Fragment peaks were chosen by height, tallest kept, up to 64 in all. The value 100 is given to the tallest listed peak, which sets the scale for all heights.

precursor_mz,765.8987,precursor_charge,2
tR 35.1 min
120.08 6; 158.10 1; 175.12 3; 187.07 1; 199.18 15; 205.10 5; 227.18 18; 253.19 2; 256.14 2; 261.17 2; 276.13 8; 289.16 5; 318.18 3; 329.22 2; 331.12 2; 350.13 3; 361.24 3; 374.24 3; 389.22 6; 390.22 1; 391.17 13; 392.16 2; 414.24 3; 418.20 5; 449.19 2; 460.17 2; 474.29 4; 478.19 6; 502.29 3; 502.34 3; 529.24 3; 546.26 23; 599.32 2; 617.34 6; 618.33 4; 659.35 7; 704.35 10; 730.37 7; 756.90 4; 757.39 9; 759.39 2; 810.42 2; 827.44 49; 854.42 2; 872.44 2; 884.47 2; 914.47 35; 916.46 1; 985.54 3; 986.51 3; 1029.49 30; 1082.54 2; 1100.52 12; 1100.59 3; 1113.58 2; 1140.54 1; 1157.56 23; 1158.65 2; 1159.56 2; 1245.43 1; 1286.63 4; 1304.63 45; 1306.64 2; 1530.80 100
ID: LIFGADSPAIQENR
Match confidence: very high, 99%
Alternatives: nothing close
Elemental formula: C67H107N19O22
Monoisotopic mass: 1529.7838 Da
Bonds covered: 12 of 13
Stretches of unproven order: none
Ions assigned:
120.08 6 F immonium; 158.10 1 none; 175.12 3 y1; 187.07 1 internal AD; 199.18 15 a2; 205.10 5 internal FG; 227.18 18 b2; 253.19 2 none; 256.14 2 none; 261.17 2 none; 276.13 8 internal FGA; 289.16 5 y2; 318.18 3 internal IFG; 329.22 2 none; 331.12 2 none; 350.13 3 none; 361.24 3 none; 374.24 3 b3; 389.22 6 internal IFGA; 390.22 1 none; 391.17 13 none; 392.16 2 none; 414.24 3 none; 418.20 5 y3; 449.19 2 none; 460.17 2 none; 474.29 4 none; 478.19 6 none; 502.29 3 none; 502.34 3 none; 529.24 3 y4-NH3; 546.26 23 y4; 599.32 2 b6-H2O; 617.34 6 b6; 618.33 4 none; 659.35 7 y5; 704.35 10 b7; 730.37 7 y6; 756.90 4 parent-H2O 2+; 757.39 9 parent-NH3 2+; 759.39 2 none; 810.42 2 y7-NH3; 827.44 49 y7; 854.42 2 none; 872.44 2 b9; 884.47 2 none; 914.47 35 y8; 916.46 1 none; 985.54 3 b10; 986.51 3 none; 1029.49 30 y9; 1082.54 2 y10-H2O; 1100.52 12 y10; 1100.59 3 none; 1113.58 2 b11; 1140.54 1 y11-NH3; 1157.56 23 y11; 1158.65 2 none; 1159.56 2 none; 1245.43 1 none; 1286.63 4 y12-H2O; 1304.63 45 y12; 1306.64 2 none; 1530.80 100 parent

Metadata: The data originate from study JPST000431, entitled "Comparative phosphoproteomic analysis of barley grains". Sample details: organism: Hordeum vulgare; material: seed embryo; extract: phosphopeptide enrichment (HAMMOC). Digestion of the proteins employed trypsin. Spectra from TripleTOF 5600.